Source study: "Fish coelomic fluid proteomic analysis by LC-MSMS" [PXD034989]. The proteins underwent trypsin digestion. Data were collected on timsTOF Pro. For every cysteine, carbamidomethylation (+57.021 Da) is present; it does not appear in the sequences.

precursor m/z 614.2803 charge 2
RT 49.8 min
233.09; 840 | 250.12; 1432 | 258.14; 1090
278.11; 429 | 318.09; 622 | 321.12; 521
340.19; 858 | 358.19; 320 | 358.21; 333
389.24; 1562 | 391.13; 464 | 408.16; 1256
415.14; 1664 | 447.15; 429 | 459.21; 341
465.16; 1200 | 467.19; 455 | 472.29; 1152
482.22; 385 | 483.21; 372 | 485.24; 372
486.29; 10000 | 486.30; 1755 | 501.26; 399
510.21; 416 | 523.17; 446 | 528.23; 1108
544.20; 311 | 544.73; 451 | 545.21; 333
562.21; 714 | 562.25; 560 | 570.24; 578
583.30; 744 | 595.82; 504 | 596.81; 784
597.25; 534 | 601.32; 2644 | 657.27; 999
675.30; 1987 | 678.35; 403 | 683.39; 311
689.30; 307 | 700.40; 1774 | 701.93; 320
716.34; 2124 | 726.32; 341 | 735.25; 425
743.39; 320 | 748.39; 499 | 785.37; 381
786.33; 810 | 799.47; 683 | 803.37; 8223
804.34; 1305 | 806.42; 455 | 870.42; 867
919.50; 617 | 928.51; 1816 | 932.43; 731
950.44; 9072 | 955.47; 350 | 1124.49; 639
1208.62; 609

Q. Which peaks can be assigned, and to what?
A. 250.12: a2, 258.14: y2-H2O, 278.11: b2, 340.19: int(PLE), 389.24: y3, 408.16: b3-NH3, 415.14: int(SDDP), 465.16: int(FSDD), 486.29: y4, 583.30: y5-H2O, 601.32: y5, 716.34: y6, 785.37: y7-H2O, 803.37: y7, 932.43: y8-H2O, 950.44: y8

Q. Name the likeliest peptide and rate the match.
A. NYFSDDPLEK
Certainty: very strong

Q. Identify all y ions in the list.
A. y3, y4, y5, y6, y7 and y8.

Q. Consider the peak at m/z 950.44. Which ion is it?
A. m/z 950.44 is due to y8, that is, the last 8 residues (FSDDPLEK), charge 1+.